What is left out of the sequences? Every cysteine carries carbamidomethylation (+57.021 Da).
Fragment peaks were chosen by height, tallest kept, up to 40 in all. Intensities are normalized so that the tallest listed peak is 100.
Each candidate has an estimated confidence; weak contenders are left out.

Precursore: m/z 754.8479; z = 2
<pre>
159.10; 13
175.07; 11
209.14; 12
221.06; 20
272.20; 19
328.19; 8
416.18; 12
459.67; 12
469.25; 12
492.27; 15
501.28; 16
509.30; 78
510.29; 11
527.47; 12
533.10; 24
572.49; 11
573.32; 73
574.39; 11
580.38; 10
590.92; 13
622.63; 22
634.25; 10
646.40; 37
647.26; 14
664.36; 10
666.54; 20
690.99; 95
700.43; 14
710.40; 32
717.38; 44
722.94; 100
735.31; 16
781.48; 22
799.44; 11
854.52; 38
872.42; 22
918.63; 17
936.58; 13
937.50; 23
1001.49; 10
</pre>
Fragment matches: y1 +R 175.07 | y2 +P 272.20 | y5 +PGM[+15.9949] 573.32 | y6 +H 710.40 | y7 +A 781.48 | y8 +H 918.63 | b7 799.44 | b8 +H 936.58 | imm. W 159.10 | y5 isotope 574.39
Sequence: LSGWM[+15.9949]HAHPGM[+15.9949]PR
ID confidence: 99%
Formula: C65H97N21O17S2; Mass error: -0.0 ppm; Matched intensity: 23%

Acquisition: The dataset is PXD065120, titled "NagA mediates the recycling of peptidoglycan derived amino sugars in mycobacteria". Sample: Mycolicibacterium smegmatis. For digestion, trypsin was used. Instrument = Orbitrap Fusion. Fragment tolerance: 0.5 m/z.